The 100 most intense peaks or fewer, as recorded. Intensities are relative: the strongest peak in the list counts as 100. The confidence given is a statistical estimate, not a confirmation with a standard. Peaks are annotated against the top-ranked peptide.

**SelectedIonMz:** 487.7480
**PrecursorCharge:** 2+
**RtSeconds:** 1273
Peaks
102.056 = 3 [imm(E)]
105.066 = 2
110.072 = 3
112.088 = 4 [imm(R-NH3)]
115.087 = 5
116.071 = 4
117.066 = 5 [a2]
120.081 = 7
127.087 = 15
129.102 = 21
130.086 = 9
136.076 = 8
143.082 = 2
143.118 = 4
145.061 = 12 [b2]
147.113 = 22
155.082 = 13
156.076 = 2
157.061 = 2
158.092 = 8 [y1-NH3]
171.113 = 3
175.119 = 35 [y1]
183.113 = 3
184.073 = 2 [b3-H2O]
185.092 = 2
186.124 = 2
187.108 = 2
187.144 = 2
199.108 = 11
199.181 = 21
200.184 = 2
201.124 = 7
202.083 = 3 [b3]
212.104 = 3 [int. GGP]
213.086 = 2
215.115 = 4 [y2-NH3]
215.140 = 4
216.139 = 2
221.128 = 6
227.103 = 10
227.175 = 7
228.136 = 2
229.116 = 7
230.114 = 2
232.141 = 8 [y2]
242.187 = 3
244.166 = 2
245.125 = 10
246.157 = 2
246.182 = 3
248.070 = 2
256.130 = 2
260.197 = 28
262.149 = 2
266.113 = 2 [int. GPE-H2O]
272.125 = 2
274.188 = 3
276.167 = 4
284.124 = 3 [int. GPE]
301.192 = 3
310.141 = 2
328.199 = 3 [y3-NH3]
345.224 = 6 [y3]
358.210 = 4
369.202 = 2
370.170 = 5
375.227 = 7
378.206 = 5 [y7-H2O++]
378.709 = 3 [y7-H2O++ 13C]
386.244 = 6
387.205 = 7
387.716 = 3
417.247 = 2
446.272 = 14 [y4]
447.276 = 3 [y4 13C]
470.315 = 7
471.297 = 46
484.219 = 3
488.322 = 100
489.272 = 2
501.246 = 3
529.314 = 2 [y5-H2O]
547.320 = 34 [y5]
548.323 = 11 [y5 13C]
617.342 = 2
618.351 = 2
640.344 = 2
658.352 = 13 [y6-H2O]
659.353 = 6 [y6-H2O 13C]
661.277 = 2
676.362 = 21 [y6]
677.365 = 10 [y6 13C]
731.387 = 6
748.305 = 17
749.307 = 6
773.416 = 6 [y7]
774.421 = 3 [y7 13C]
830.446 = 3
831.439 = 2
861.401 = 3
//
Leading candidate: SGGPETTLGR
Confidence in the match: 0.99
Other candidates: nothing close
Chemical formula: C39H67N13O16
Bonds covered: 8 of 9
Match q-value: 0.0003
Stretches of unproven order: S1-G2

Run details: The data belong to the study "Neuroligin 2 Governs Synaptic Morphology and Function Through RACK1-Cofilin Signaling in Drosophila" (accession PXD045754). The material is from Drosophila melanogaster. Recorded for this sample: extract: affinity pull-down. Digestion of the proteins employed trypsin. Instrument: Q Exactive, HCD.